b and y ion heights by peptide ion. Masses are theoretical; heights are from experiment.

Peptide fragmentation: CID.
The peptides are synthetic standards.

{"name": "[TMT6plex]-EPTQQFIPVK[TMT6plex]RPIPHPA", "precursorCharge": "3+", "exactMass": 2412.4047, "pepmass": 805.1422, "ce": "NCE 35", "mzs": [359.213,394.232,421.219,456.266,557.313,572.861,622.395,631.356,670.922,685.372,727.464,787.457,813.430,813.985,865.027,892.035,929.057,940.562,960.499,979.581,997.104,1028.107,1045.630,1073.583,1114.159,1144.715,1269.704,1340.836,1453.920], "intensities": [19,5,7,3,7,2,5,3,47,17,16,17,21,10,7,12,3,5,24,3,34,100,3,19,40,5,3,38,3], "annotation": ["b1","y7^2+","y4","b2","b3","y8^2+","y9^2+","y6","y10^2+","b4","y11^2+","y7","b5","b10^2+","y13^2+","b11^2+","y14^2+","b12^2+","b6","y15^2+","b13^2+","y16^2+","b14^2+","b7","b15^2+","y8","b9","y10","y11"]}

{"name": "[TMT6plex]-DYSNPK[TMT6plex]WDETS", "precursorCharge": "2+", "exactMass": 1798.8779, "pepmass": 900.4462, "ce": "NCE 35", "mzs": [345.197,508.260,582.327,595.292,637.246,646.820,675.366,709.335,728.351,732.880,797.401,806.388,847.925,994.504,1091.557,1163.646,1205.600,1292.632,1455.695], "intensities": [11,5,12,4,1,2,11,15,5,100,38,4,19,2,19,4,6,6,7], "annotation": ["b1","b2","b6^2+","b3","y5","y9^2+","b7^2+","b4","y10^2+","b8^2+","b9^2+","b5","b10^2+","y6","y7","b6","y8","y9","y10"]}

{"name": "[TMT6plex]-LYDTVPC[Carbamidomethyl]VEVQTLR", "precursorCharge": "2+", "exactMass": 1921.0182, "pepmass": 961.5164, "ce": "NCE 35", "mzs": [343.254,506.318,517.309,616.378,621.345,722.392,745.420,821.461,844.489,918.513,1004.519,1078.544,1101.572,1177.612,1200.641,1301.688,1306.655,1405.724,1416.715,1533.782,1579.778,1747.914], "intensities": [10,8,1,15,70,28,5,57,2,2,2,2,100,4,11,67,9,4,13,2,20,3], "annotation": ["b1","b2","y4","y5","b3","b4","y6","b5","y7","b6","y8","b7","y9","b8","y10","y11","b9","b10","y12","b11","y13","b13"]}

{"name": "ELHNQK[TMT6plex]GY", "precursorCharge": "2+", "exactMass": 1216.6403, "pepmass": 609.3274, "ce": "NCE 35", "mzs": [239.103,362.713,380.193,419.735,488.264,490.280,494.236,518.790,544.806,596.361,622.294,724.419,838.462,975.521], "intensities": [1,3,18,3,100,32,9,21,21,18,5,16,42,2], "annotation": ["y2","y4^2+","b3","y5^2+","y6^2+","b6^2+","b4","b7^2+","y7^2+","y3","b5","y4","y5","y6"]}

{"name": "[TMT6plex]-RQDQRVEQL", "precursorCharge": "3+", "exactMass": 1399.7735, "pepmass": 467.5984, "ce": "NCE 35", "mzs": [193.639,257.669,315.182,379.211,386.271,386.719,389.203,457.262,514.330,571.317,629.357,635.347,644.373,772.431], "intensities": [3,5,100,2,2,7,1,3,1,16,4,11,4,25], "annotation": ["b1^2+","b2^2+","b3^2+","b4^2+","b1","y6^2+","y3","b5^2+","b2","b7^2+","b3","b8^2+","y5","y6"]}